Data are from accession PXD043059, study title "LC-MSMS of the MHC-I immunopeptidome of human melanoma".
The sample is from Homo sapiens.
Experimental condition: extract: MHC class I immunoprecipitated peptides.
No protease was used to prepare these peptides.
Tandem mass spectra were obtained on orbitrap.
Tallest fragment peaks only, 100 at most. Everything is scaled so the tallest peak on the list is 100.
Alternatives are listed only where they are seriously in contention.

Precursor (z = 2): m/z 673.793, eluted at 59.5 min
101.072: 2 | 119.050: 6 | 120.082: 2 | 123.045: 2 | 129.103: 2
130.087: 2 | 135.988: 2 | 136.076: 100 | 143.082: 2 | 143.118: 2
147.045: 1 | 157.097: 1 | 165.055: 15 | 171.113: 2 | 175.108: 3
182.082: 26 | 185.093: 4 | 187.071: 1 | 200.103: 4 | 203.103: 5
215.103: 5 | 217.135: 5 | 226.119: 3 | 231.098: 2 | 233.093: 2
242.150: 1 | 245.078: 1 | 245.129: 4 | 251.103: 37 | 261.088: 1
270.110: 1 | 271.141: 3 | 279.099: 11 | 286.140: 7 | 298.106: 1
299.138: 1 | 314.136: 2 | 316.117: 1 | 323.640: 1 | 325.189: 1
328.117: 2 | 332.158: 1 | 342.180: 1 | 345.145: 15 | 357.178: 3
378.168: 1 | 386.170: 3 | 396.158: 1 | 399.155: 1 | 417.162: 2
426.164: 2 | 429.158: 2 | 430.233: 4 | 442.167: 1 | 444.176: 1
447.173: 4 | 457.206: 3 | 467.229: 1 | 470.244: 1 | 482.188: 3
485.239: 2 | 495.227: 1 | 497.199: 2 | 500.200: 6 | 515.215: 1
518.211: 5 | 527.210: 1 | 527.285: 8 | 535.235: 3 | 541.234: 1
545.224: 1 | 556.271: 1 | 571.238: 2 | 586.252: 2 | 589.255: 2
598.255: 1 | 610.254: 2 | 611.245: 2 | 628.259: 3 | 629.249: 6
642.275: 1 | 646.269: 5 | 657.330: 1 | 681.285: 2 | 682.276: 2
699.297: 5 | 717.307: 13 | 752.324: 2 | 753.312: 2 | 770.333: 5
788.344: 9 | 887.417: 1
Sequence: TTEDAQAAVDYY
Assignment confidence: confident
Theoretical neutral mass: 1345.5674 Da
Share of listed intensity explained: 74%
Cleavages seen: 9 of 11
Protein match: Matrin-3 (MATR3, P43243)
Species: Homo sapiens
Fragment assignments: imm. Q = 101.07, imm. Y = 136.08, int AA = 143.08, int AV-CO = 143.12, int AV = 171.11, a2 = 175.11, y1 = 182.08, b2-H2O = 185.09, int DA = 187.07, int AQ = 200.10, b2 = 203.10, int VD = 215.10, int TE = 231.10, int AAV = 242.15, int ED = 245.08, int DY-CO = 251.10, int AQA = 271.14, int DY = 279.10, int AVD = 286.14, int EDA-H2O = 298.11, b3-H2O = 314.14, int EDA = 316.12, int AQAA = 342.18, y2 = 345.15, int AAVD = 357.18, int VDY = 378.17, int DAQA = 386.17, int TEDA = 417.16, b4-H2O = 429.16, y3-H2O = 442.17, int EDAQ = 444.18, b4 = 447.17, b5-H2O = 500.20, b5 = 518.21, y4-H2O = 541.23, b6-H2O = 628.26, b6-NH3 = 629.25, b6 = 646.27, b7-H2O = 699.30, b7 = 717.31, b8-H2O = 770.33, b8 = 788.34, b9 = 887.42